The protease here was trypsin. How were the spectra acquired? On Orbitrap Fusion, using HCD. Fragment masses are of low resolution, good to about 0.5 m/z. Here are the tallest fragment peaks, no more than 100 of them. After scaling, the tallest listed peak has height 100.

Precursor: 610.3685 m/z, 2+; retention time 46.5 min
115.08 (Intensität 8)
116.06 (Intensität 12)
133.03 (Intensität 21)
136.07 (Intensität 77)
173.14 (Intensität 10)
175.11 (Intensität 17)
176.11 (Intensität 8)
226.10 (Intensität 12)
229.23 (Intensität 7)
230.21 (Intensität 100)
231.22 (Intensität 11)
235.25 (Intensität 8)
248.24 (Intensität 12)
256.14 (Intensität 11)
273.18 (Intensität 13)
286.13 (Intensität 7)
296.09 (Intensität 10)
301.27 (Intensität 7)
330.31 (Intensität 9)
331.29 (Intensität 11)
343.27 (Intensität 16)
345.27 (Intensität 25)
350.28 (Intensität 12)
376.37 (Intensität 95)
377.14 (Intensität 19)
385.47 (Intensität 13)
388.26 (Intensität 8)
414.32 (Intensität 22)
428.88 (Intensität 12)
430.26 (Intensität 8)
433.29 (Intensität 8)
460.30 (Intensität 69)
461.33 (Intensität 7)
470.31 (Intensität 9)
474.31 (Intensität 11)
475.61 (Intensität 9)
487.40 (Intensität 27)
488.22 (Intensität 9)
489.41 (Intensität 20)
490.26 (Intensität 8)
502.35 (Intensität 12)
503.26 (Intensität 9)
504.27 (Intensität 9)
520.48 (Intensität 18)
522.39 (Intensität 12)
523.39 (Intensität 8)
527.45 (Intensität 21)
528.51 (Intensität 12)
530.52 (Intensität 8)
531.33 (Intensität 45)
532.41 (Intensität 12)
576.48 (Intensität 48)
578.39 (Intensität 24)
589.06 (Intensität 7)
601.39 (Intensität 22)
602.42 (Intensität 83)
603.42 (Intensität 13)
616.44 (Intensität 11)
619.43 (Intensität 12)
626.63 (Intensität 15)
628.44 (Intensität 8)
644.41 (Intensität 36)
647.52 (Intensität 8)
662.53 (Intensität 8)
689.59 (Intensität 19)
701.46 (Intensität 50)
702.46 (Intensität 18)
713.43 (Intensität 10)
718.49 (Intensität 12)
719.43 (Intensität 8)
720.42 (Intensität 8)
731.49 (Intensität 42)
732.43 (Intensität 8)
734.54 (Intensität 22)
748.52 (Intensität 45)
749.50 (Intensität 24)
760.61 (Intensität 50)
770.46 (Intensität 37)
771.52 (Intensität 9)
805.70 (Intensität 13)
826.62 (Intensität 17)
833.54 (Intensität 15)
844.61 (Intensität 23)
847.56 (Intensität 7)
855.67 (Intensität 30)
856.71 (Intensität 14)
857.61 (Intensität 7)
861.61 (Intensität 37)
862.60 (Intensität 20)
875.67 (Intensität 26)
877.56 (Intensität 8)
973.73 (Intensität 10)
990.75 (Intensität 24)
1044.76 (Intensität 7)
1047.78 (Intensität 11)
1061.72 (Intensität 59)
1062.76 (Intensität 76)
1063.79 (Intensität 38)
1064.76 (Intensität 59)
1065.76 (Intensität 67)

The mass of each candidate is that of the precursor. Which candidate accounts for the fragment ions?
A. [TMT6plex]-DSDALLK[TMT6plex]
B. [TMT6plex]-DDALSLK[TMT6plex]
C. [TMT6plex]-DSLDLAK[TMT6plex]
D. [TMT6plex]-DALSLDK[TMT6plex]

The peptide is [TMT6plex]-DDALSLK[TMT6plex] (B). How many b and y ions match? 7 for A, 12 for B, 4 for C and 5 for D.

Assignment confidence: 0.99
Ions assigned: 376.37: y1, 489.41: y2, 576.48: y3, 689.59: y4, 760.61: y5, 875.67: y6, 345.27: b1, 460.30: b2, 531.33: b3, 644.41: b4, 731.49: b5, 844.61: b6, 713.43: b5-18, 826.62: b6-18, 616.44: a4, 601.39: prec-18^2, 461.33: b2 M+1, 490.26: y2 M+1, 532.41: b3 M+1, 732.43: b5 M+1